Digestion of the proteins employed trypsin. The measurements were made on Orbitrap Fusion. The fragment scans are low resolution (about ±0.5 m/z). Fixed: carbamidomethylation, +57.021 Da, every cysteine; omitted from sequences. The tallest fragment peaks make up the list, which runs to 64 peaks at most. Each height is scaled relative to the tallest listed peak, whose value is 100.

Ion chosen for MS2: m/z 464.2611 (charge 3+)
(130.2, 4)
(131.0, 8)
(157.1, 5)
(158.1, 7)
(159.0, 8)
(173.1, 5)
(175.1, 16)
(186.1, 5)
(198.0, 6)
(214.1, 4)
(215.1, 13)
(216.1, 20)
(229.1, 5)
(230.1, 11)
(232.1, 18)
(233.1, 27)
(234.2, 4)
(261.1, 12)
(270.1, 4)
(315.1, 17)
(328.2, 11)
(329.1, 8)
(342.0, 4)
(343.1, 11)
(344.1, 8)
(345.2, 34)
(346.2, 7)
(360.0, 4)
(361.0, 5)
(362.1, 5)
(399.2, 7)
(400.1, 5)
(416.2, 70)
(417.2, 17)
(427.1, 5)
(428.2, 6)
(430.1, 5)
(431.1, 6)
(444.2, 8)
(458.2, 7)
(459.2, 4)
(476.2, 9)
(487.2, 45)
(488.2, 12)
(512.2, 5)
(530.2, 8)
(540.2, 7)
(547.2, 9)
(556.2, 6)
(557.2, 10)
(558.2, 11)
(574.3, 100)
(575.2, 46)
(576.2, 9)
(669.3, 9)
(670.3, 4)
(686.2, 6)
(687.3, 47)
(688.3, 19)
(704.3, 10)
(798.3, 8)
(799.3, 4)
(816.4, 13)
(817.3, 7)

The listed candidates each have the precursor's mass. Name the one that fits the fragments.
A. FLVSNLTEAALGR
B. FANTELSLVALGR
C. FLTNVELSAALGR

Which one? C, FLTNVELSAALGR. Matches (b and y ions) = 8 for A, 7 for B and 15 for C.

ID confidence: very high
What each peak is: 131.0 b2++ | 158.1 y1-NH3 | 175.1 y1 | 215.1 y2-NH3 | 232.1 y2 | 233.1 a2 | 261.1 b2 | 328.2 y3-NH3 | 345.2 y3 | 362.1 b3 | 399.2 y4-NH3 | 416.2 y4 | 417.2 y4 13C | 476.2 b4 | 487.2 y5 | 547.2 a5 | 558.2 b5-NH3 | 574.3 y6 | 686.2 b6-H2O | 687.3 y7 | 688.3 y7 13C | 704.3 b6 | 816.4 y8